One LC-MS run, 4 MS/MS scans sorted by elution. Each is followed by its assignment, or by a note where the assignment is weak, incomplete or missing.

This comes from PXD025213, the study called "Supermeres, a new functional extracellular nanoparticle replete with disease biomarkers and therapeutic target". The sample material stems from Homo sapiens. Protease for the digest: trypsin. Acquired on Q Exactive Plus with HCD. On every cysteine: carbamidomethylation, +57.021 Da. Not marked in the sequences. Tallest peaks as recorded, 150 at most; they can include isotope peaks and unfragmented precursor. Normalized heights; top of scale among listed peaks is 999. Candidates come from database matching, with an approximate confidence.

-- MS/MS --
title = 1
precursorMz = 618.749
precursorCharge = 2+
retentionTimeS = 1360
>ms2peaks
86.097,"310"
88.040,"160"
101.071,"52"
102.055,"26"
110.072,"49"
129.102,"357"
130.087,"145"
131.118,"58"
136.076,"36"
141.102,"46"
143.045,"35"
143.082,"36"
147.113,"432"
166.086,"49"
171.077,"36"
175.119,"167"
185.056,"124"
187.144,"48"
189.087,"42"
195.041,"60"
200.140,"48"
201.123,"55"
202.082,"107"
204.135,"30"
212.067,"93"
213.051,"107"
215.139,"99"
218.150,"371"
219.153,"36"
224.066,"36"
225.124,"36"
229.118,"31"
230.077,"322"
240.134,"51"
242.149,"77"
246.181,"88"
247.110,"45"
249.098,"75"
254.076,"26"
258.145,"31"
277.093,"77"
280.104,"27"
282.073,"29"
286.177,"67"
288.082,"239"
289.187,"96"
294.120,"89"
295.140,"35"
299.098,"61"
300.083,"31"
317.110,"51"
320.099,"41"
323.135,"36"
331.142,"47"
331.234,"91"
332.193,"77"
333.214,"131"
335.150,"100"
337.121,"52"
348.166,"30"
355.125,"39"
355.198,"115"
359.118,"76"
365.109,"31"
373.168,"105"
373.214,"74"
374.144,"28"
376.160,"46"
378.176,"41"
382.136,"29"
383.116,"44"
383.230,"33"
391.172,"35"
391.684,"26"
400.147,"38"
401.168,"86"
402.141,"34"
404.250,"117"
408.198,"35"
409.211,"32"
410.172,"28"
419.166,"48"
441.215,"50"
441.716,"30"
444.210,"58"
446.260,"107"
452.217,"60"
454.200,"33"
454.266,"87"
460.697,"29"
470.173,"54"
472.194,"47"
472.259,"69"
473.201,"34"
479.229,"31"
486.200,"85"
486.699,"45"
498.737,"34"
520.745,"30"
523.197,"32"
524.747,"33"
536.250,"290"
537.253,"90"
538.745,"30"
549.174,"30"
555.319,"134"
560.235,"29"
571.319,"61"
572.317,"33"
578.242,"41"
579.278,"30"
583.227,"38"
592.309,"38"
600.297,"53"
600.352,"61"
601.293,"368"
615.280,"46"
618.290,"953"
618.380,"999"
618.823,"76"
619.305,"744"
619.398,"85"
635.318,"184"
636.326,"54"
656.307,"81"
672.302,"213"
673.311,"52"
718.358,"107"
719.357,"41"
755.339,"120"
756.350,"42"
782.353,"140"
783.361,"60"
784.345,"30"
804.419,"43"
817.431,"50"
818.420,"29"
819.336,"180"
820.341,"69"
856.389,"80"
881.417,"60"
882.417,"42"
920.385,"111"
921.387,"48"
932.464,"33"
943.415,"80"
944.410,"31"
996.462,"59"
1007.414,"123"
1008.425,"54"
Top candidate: DNSTM[+15.9949]GYM[+31.9898]AAK
Conf.: high
Share of listed intensity explained: 28%
Measured neutral mass: 1235.483 Da
Fragment ions:
a1: 88.04
y1-H2O: 129.10
y1-NH3: 130.09
Imm-Y: 136.08
y1: 147.11
y2-H2O: 200.14
y2-NH3: 201.12
a2: 202.08
b2-H2O: 212.07
b2-NH3: 213.05
y2: 218.15
y2+i: 219.15
b2: 230.08
y3: 289.19
b3-H2O: 299.10
b3-NH3: 300.08
b3: 317.11
y7-CH4SO²⁺: 378.18
b4-H2O: 400.15
y7²⁺: 410.17
y4: 452.22
y8²⁺: 460.70
y5: 615.28
y6: 672.30
y6+i: 673.31
y7-CH4SO: 755.34
y7: 819.34
y7+i: 820.34
y8-CH4SO: 856.39
y8: 920.39
y8+i: 921.39
y9-CH4SO: 943.42
y9-CH4SO+i: 944.41
y9: 1007.41
y9+i: 1008.43

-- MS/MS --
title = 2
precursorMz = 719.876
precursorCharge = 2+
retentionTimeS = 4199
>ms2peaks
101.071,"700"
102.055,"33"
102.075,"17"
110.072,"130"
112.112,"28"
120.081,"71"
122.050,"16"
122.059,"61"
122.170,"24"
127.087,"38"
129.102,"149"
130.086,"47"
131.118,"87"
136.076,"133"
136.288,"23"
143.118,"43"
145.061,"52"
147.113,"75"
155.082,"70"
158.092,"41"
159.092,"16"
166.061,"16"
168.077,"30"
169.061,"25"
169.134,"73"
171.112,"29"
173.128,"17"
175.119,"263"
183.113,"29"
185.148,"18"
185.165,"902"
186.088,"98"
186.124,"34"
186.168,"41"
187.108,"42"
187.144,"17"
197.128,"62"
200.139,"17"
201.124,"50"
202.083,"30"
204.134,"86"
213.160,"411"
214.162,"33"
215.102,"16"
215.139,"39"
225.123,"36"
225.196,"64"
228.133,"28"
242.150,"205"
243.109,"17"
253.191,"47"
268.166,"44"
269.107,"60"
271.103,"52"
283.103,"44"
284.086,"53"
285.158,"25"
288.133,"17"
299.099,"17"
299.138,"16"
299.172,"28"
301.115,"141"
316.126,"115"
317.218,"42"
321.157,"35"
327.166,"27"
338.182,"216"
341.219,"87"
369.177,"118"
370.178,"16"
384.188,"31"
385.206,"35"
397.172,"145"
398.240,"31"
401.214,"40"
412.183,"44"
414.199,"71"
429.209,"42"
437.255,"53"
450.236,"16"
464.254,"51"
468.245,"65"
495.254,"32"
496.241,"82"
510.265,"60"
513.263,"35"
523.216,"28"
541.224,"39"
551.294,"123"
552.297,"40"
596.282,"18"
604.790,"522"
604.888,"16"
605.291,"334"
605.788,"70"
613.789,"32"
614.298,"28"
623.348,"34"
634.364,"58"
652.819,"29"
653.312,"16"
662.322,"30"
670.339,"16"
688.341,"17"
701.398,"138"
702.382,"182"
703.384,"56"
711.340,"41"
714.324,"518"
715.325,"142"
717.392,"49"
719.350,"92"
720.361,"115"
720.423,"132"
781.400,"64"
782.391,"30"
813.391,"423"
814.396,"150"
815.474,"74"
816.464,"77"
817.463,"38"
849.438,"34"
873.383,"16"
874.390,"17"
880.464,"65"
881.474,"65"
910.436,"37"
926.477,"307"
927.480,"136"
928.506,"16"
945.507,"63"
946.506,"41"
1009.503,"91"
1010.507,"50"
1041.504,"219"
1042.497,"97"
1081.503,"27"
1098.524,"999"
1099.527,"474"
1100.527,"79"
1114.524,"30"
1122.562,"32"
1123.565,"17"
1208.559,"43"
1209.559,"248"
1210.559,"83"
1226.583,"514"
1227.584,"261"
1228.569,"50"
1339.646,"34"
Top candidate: VLQGDLVM[+31.9898]NVYR
Conf.: high
Share of listed intensity explained: 65%
Measured neutral mass: 1437.737 Da
Fragment ions:
Imm-Q: 101.07
Imm-Q+i: 102.08
Imm-Y: 136.08
y1-NH3: 158.09
y1: 175.12
a2: 185.17
internal QG: 186.09
a2+i: 186.17
b2: 213.16
b2+i: 214.16
internal LQ: 242.15
internal LQG: 299.17
internal QGD: 301.12
y2-NH3: 321.16
y2: 338.18
b3: 341.22
internal GDLV: 385.21
b4: 398.24
internal LQGD: 414.20
y3: 437.26
b5-H2O: 495.25
b5-NH3: 496.24
b5: 513.26
y4: 551.29
y4+i: 552.30
y10-H2O²⁺: 604.79
y10-H2O²⁺+i: 605.29
y10-H2O²⁺+2i: 605.79
y10²⁺: 613.79
y11²⁺: 670.34
y5: 714.32
y5+i: 715.33
y6: 813.39
y6+i: 814.40
y7: 926.48
y7+i: 927.48
y8: 1041.50
y9-NH3: 1081.50
y9: 1098.52
y9+i: 1099.53
y9+2i: 1100.53
y10-NH3: 1209.56
y10-NH3+i: 1210.56
y10: 1226.58
y10+i: 1227.58

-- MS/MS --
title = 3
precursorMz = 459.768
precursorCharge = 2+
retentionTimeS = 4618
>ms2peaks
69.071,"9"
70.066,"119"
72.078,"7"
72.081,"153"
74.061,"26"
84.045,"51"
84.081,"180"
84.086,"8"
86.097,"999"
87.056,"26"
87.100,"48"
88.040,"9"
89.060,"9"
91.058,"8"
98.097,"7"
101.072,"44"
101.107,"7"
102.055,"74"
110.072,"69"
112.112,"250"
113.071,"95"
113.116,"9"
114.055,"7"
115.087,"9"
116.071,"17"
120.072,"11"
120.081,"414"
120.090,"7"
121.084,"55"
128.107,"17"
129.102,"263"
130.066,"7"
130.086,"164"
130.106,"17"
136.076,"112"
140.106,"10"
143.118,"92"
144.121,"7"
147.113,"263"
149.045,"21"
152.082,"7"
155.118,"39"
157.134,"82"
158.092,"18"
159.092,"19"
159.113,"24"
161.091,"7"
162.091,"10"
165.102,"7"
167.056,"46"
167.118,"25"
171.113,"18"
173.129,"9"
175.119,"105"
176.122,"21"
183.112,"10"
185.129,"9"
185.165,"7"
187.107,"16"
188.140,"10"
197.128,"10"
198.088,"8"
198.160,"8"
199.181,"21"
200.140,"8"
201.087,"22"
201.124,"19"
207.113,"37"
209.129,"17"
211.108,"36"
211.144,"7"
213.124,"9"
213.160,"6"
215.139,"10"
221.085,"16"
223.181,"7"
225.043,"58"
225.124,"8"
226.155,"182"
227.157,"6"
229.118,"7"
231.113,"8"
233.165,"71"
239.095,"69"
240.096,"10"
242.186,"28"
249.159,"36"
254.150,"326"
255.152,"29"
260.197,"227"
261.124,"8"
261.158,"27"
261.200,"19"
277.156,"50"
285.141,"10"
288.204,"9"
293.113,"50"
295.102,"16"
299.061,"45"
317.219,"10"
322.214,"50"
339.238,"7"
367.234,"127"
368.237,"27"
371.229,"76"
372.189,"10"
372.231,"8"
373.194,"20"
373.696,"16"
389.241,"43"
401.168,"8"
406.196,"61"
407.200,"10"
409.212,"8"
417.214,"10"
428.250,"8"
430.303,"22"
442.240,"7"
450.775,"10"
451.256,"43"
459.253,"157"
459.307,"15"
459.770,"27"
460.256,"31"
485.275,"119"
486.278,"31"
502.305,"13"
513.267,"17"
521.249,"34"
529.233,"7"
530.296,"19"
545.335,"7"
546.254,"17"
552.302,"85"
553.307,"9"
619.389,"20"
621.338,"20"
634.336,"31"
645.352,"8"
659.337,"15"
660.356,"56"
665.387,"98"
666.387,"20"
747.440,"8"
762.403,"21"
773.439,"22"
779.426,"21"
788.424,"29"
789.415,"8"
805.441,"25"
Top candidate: [+26.0157]-LNLYELK
Conf.: high
Share of listed intensity explained: 57%
Measured neutral mass: 917.521 Da
Fragment ions:
Imm-E-H2O: 84.05
Imm-K-NH3: 84.08
Imm-L/I: 86.10
Imm-N: 87.06
Imm-L/I+i: 87.10
Imm-K: 101.11
Imm-E: 102.06
a1: 112.11
a1+i: 113.12
y1-H2O: 129.10
y1-NH3: 130.09
y1-H2O+i: 130.11
Imm-Y: 136.08
b1: 140.11
y1: 147.11
a2: 226.16
a2+i: 227.16
y2-H2O: 242.19
internal LY-CO: 249.16
b2: 254.15
b2+i: 255.15
y2: 260.20
y2+i: 261.20
internal LY: 277.16
internal YE: 293.11
a3: 339.24
b3: 367.23
b3+i: 368.24
y3-H2O: 371.23
y3-H2O+i: 372.23
y3: 389.24
internal LYE: 406.20
internal LYE+i: 407.20
p-NH3²⁺: 451.26
p²⁺: 459.77
a4: 502.31
b4-NH3: 513.27
b4: 530.30
y4: 552.30
y4+i: 553.31
b5: 659.34
y5: 665.39
y5+i: 666.39
y6-NH3: 762.40
y6: 779.43

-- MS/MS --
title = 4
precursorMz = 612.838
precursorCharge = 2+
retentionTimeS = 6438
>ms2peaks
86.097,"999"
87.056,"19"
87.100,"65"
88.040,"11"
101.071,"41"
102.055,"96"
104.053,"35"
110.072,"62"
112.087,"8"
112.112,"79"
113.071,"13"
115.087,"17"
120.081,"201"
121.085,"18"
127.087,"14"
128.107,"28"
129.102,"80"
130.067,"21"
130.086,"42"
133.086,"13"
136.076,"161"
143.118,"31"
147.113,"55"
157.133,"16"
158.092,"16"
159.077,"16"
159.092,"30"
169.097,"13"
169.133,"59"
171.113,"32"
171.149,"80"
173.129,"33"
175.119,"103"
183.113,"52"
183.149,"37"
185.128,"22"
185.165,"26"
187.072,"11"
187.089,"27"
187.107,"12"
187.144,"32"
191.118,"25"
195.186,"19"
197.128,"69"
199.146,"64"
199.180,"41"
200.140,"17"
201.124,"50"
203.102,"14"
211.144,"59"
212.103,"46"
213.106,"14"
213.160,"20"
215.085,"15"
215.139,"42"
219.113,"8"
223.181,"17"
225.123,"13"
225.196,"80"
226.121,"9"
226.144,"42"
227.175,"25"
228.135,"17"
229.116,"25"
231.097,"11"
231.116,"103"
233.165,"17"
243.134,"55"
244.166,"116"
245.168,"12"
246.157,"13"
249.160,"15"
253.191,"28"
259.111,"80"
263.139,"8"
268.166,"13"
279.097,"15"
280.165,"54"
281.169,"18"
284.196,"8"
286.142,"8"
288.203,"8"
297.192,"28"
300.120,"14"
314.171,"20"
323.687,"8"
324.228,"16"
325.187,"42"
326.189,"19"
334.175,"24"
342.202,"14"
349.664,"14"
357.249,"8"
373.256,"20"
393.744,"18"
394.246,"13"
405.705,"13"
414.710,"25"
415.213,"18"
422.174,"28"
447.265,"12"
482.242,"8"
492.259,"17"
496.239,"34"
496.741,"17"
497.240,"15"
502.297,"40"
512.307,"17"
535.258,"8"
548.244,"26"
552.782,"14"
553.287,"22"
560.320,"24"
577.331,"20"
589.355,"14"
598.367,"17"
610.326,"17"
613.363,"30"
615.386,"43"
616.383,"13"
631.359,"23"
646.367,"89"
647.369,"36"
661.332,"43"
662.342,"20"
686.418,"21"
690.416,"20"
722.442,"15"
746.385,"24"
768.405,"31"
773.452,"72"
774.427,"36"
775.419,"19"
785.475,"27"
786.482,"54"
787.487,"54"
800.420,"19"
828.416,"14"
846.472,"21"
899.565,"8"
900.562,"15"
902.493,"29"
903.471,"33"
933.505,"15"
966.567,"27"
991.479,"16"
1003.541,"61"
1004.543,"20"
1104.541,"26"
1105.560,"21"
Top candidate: [+26.0157]-TMYLLGYIPK
Conf.: low
Measured neutral mass: 1223.661 Da
Fragment ions:
Imm-L/I: 86.10
Imm-L/I+i: 87.10
Imm-M: 104.05
y1-H2O: 129.10
y1-NH3: 130.09
Imm-Y: 136.08
y1: 147.11
a2: 231.12
y2: 244.17
y2+i: 245.17
b2: 259.11
internal LLG: 284.20
internal LGY: 334.18
y3: 357.25
y7-NH3²⁺: 393.74
y7-NH3²⁺+i: 394.25
b3: 422.17
b4: 535.26
y5: 577.33
y6: 690.42
y7-NH3: 786.48
y7-NH3+i: 787.49
y8: 966.57